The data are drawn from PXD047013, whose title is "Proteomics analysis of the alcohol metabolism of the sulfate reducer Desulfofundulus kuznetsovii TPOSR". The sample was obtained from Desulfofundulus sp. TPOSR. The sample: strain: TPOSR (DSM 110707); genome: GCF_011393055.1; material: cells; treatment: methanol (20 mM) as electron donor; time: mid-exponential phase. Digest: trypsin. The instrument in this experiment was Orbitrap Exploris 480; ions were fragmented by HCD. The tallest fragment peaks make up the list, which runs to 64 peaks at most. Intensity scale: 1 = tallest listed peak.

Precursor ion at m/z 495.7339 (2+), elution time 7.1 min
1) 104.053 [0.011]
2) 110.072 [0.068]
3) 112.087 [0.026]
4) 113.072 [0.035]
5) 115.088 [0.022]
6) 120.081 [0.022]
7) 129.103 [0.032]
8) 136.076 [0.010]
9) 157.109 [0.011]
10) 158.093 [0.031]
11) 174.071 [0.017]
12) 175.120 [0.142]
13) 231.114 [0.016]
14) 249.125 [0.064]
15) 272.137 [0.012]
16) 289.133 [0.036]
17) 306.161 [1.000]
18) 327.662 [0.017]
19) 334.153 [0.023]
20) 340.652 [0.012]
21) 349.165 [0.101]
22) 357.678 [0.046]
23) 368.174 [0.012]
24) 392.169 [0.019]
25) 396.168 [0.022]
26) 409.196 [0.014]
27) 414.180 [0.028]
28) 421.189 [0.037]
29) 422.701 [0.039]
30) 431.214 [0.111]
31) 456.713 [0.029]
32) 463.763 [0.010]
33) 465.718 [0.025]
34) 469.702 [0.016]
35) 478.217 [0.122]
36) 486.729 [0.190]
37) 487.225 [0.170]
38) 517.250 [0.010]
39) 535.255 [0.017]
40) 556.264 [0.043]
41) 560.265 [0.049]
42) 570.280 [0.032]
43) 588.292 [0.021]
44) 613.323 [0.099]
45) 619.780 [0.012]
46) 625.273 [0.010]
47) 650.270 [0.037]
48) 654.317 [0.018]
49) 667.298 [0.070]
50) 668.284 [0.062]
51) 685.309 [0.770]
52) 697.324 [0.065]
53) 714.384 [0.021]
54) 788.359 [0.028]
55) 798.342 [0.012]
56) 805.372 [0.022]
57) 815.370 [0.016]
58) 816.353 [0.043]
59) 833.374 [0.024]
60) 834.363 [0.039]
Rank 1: EFHRDMR (0.99)
Chemical formula: C41H63N15O12S | Calculated monoisotopic mass: 989.4501 Da | Precursor mass error: +3.1 ppm | Explained intensity: 82% | Cleavages seen: 6 of 6
Marked peaks:
imm(M) 104.053
imm(H) 110.072
imm(R-NH3) 112.087
imm(F) 120.081
y1-H2O 157.109
y1-NH3 158.093
y1 175.120
a2 249.125
RD internal 272.137
y2-NH3 289.133
y2 306.161
b5-H2O++ 334.153
y5-NH3++ 349.165
y5++ 357.678
b3-H2O 396.168
HRD internal 409.196
b3 414.180
y3 421.189
y6-NH3++ 422.701
y6++ 431.214
p-H2O++ 486.729
p-NH3++ 487.225
FHRD internal 556.264
y4-NH3 560.265
b4 570.280
b5-H2O 667.298
b5-NH3 668.284
b5 685.309
y5-NH3 697.324
a6 788.359
b6-H2O 798.342
b6 816.353